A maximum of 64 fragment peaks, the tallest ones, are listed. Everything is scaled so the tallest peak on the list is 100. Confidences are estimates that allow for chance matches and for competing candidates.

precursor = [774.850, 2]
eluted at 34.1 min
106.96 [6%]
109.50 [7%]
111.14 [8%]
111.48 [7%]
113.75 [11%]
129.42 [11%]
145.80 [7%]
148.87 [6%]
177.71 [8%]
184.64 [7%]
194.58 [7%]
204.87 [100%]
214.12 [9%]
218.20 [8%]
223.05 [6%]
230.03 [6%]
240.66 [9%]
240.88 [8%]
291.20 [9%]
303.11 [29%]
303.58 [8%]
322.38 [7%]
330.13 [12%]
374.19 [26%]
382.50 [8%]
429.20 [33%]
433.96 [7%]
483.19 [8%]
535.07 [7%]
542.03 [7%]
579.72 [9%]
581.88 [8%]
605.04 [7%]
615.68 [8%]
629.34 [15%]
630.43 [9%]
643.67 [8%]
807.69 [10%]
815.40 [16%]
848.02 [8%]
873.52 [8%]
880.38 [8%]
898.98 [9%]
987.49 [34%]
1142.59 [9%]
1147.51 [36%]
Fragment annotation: y6 at 629.34, y8 +GE at 815.40, y10 +TA at 987.49, y11 +C[+57.0215] at 1147.51, b3 +MGN at 303.11
First choice: MGNVC[+57.0215]TAGEGQAPTR (prob. 0.90)
Modifications: carbamidomethylation on C5; Formula: C60H101N21O23S2; Matched intensity: 22%; Bonds covered: 5 of 14; Neutral mass: 1547.685 Da; Peptide ends: one end was not made by the enzyme

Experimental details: Enzymatic digestion was performed using trypsin. Mass spectrometer: Q Exactive.